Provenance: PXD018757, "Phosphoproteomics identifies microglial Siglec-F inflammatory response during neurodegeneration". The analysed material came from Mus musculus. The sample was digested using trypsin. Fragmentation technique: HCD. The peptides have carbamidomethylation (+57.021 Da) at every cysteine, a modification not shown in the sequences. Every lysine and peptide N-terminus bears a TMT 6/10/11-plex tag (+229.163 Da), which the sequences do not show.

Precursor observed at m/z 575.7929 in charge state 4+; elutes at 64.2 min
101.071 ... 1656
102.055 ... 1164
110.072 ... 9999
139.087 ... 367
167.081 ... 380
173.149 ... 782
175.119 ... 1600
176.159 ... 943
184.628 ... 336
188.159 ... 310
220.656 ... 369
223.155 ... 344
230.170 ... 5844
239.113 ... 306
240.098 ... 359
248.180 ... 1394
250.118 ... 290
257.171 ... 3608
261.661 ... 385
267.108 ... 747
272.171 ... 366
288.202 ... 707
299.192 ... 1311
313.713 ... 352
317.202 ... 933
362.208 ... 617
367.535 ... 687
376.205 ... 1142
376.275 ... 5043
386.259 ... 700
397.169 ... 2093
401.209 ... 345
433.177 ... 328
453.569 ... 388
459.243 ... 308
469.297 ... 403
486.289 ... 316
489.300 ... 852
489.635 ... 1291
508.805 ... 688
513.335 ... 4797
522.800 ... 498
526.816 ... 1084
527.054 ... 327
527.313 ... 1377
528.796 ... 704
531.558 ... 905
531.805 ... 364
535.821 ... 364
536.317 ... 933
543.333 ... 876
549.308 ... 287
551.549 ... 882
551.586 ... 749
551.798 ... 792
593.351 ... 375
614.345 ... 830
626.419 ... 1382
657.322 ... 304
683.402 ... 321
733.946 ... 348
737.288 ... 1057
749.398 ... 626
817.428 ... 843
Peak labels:
110.07	immonium H
230.17	tag ion
376.28	y1
513.34	y2
257.17	y2 2+
397.17	b1
101.07	immonium Q
626.42	y3
489.64	y8 3+ M+1
102.06	immonium E
737.29	b4-H3PO4
489.30	y8 3+
313.71	y3 2+
Best candidate: S(ph)PCT(ph)PKEQQLHK, probable
Molecular formula: C85[13C]12H163N22[15N]3O32P2S
Share of listed intensity explained: 55%
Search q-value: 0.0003
Protein match: Microtubule-associated protein 1A (Map1a, Q9QYR6)
Taxon: Mus musculus
Residues whose order the peaks leave open: P2-T4, P5-Q9